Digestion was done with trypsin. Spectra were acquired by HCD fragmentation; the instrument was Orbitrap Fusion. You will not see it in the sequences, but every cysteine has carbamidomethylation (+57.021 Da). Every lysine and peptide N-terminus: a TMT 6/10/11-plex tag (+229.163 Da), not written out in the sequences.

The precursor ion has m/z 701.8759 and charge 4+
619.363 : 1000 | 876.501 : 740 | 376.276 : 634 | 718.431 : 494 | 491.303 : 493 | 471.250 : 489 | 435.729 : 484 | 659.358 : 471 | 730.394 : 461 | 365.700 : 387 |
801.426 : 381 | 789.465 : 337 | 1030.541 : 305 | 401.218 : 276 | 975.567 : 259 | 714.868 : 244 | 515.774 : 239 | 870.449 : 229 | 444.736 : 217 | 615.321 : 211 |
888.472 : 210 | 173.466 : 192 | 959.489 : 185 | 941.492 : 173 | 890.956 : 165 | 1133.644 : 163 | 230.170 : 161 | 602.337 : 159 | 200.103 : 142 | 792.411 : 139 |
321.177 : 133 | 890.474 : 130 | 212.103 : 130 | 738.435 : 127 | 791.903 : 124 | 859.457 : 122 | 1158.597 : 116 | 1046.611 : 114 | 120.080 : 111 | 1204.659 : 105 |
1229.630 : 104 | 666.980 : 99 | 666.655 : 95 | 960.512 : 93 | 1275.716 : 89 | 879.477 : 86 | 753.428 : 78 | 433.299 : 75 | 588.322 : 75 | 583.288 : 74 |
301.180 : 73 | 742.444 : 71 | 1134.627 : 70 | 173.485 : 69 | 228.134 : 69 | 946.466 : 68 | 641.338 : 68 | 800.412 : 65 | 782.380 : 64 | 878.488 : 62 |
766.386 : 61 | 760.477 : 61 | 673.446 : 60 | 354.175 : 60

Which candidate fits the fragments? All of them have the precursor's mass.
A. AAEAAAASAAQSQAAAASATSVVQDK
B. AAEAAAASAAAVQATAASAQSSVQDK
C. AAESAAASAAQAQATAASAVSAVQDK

Final answer: C, AAESAAASAAQAQATAASAVSAVQDK. Matches among the b and y ions: 5 for A, 4 for B and 20 for C.

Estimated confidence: almost certain, 99%
Matched peaks: 376.276 [y1], 491.303 [y2], 619.363 [y3], 718.431 [y4], 789.465 [y5], 876.501 [y6], 975.567 [y7], 1046.611 [y8], 1133.644 [y9], 1204.659 [y10], 1275.716 [y11], 588.322 [b4], 659.358 [b5], 730.394 [b6], 801.426 [b7], 888.472 [b8], 959.489 [b9], 1030.541 [b10], 1158.597 [b11], 1229.630 [b12], 602.337 [y3-NH3], 301.180 [y3-H2O²⁺], 879.477 [y16-NH3²⁺], 641.338 [b5-H2O], 870.449 [b8-H2O], 941.492 [b9-H2O], 200.103 [int(AQ)], 228.134 [int(VQ)], 230.170 [tag ion]